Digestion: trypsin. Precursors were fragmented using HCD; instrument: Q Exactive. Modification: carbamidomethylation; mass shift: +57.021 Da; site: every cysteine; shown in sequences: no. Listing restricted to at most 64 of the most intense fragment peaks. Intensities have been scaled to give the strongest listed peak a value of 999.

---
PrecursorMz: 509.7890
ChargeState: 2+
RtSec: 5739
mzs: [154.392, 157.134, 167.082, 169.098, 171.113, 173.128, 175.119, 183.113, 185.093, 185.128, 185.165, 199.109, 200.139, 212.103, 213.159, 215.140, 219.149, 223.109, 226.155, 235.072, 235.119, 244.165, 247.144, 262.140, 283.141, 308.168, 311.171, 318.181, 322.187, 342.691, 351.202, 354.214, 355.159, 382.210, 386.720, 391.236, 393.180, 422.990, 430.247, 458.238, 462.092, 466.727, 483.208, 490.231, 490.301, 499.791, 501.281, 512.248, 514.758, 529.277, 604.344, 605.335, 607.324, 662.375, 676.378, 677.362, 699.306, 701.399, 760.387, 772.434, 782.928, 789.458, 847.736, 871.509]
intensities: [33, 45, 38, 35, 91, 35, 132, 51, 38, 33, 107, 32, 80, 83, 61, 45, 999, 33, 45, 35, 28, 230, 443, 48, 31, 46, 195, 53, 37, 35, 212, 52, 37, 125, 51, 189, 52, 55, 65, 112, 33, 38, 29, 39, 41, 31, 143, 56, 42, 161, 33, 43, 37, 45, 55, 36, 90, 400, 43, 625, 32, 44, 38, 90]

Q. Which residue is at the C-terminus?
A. The residue is lysine (K).

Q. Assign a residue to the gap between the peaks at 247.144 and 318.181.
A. Taking the difference yields 71.037, in agreement with alanine (A), residue mass 71.037.

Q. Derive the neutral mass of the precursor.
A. From (m/z − 1.00728) × 2 we get 1017.563 Da.

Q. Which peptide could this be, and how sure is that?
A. FVAPNVFPK (confidence 0.99)

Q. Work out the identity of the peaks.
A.
| m/z | ion |
|---|---|
| 244.165 | y2 |
| 391.236 | y3 |
| 490.301 | y4 |
| 604.344 | y5 |
| 701.399 | y6 |
| 351.202 | y6^2 |
| 772.434 | y7 |
| 386.720 | y7^2 |
| 871.509 | y8 |
| 247.144 | b2 |
| 318.181 | b3 |
| 529.277 | b5 |
| 226.155 | y2-H2O |
| 342.691 | y6-NH3^2 |
| 512.248 | b5-NH3 |
| 219.149 | a2 |
| 501.281 | precursor-NH3^2 |
| 169.098 | internal AP |
| 171.113 | internal VA |
| 212.103 | internal PN |
| 283.141 | internal APN |
| 311.171 | internal PNV |
| 382.210 | internal VAPN |
| 458.238 | internal PNVF |

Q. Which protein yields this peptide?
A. Heterodisulfide reductase (hdrD, O67093), residues 278 to 286.

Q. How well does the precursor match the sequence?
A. Error -1.3 ppm vs. calculated m/z 509.7897.

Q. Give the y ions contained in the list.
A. y2, y3, y4, y5, y6, y7 and y8.